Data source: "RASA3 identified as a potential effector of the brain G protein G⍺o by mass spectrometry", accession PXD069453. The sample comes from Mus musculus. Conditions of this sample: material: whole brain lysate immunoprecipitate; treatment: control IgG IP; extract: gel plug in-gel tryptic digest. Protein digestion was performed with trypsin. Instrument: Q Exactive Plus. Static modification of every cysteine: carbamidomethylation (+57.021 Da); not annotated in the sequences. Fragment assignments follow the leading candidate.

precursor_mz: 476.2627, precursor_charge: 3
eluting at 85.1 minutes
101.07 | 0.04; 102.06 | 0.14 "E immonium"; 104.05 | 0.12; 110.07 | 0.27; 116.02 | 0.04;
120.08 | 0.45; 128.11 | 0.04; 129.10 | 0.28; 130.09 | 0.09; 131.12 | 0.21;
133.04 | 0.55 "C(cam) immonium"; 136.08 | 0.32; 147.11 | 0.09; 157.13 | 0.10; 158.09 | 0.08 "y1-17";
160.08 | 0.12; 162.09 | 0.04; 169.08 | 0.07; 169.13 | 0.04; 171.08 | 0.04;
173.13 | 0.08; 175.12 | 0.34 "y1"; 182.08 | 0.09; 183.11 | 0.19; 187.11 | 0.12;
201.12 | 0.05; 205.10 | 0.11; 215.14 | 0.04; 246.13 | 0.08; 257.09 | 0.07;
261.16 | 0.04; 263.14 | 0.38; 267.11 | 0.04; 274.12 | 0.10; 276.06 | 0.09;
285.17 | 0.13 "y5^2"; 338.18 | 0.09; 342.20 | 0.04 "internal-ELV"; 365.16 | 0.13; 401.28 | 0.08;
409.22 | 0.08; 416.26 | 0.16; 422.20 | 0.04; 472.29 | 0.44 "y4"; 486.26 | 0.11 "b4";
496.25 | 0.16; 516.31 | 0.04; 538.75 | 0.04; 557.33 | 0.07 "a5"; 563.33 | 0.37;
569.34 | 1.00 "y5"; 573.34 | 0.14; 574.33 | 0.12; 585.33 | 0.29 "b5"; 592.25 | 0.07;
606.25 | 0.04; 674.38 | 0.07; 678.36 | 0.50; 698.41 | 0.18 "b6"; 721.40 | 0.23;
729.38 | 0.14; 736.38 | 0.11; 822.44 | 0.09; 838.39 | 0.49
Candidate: DKELVICPPVTR
ID confidence: 99%
Chemical formula: C62H107N17O19S; Mass error: +0.9 ppm; Bonds covered: 6 of 11; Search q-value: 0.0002; Protein: WD repeat-containing protein 7 (Wdr7, Q920I9); Organism: Mus musculus; Observed mass: 1425.766 Da; Residues the ladder does not order: D1-L4, P9-T11
Looks chimeric with: KTSCEFTGDILR, charge 3, m/z 476.24; its peaks: y3 at 401.28; y4 at 516.31; y5 at 573.34; b5 at 606.25; y6 at 674.38